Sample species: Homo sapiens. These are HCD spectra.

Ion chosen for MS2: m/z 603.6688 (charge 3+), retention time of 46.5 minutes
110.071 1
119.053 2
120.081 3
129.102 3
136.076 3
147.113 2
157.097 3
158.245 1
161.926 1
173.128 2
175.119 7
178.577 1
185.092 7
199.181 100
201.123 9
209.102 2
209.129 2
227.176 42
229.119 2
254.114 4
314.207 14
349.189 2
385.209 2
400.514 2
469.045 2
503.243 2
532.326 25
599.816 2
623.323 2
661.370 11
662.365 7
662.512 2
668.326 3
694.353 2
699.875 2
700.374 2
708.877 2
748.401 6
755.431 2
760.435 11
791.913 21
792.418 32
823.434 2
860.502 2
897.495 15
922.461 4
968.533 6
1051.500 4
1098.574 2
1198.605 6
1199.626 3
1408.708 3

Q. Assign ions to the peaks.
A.
m/z 199.18: a_2
m/z 227.18: b_2
m/z 792.42: y_14 2+ isotope
m/z 532.33: y_4
m/z 791.91: y_14 2+
m/z 897.50: y_7
m/z 314.21: b_3
m/z 661.37: y_5
m/z 760.44: y_6
m/z 201.12: int(IS)
m/z 175.12: y_1
m/z 185.09: int(SP)
m/z 748.40: y_13 2+
m/z 968.53: y_8
m/z 157.10: int(SP-CO)
m/z 120.08: F immonium
m/z 700.37: y_12 2+ isotope
m/z 699.88: y_12 2+
m/z 229.12: int(VE)
m/z 599.82: y_10 2+
m/z 173.13: int(IS-CO)
m/z 209.10: int(AH)
m/z 385.21: int(ISPS)
m/z 110.07: H immonium

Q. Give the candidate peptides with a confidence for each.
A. IISPSLTEAHVEPLFR
P(correct): 99%
Competing matches: none close

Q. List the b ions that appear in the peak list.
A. b2 and b3.

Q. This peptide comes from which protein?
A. Coiled-coil domain-containing protein 60 (CCDC60, Q8IWA6), residues 140 to 155.

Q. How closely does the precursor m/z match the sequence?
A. Compared with the calculated m/z (603.6684), the error amounts to +0.7 ppm.

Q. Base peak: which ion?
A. m/z 199.181 is assigned as a_2, that is, the first 2 residues (II), charge 1+, minus CO.